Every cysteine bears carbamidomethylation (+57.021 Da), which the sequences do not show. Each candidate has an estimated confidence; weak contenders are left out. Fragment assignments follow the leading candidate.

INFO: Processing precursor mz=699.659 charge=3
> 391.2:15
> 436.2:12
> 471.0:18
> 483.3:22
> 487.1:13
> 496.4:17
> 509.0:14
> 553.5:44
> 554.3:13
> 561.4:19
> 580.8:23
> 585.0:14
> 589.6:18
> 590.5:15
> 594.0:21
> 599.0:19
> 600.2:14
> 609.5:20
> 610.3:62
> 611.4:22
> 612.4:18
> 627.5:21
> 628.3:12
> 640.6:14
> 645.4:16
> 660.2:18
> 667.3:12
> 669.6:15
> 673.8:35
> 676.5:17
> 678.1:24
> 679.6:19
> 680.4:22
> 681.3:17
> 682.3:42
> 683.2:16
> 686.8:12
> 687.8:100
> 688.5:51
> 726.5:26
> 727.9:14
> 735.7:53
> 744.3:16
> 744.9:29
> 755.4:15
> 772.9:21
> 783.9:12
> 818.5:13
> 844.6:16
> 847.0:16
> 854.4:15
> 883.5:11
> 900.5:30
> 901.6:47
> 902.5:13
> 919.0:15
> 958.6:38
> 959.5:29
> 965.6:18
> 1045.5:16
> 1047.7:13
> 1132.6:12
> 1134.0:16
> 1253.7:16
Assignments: y4 (496.4); y5 (553.5); y6 (610.3); y8 (844.6); y9 (901.6); y10 (958.6); y11 (1045.5); y12 (1132.6); y13(2+) (640.6); y19(2+) (854.4); b10 (818.5); b11 (965.6); b11(2+) (483.3); b14(2+) (599.0); b15 (1253.7); b15(2+) (627.5); b18(2+) (772.9); y7-NH3 (680.4); y9-H2O (883.5); y15-H2O(2+) (688.5); b17-H2O(2+) (735.7); y5 iso1 (554.3); y6 iso1 (611.4); y9 iso1 (902.5); y10 iso1 (959.5)
Candidate: SSSKGSIGGGFSSGGFSGGSFSR [low]; or SSSKGSLGGGFSSGGFSGGSFSR [low]
Mass alone cannot separate the I and L versions.

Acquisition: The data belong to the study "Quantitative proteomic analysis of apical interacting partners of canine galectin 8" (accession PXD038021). Taxonomy: Canis lupus familiaris. The sample: treatment: GST-galectin 8 pull-down; extract: apical biotinylation and two-step affinity purification. Proteolysis: trypsin. Instrument: LTQ Orbitrap Elite (fragmentation by CID). Fragments were measured at unit resolution, so match them within 0.5 m/z.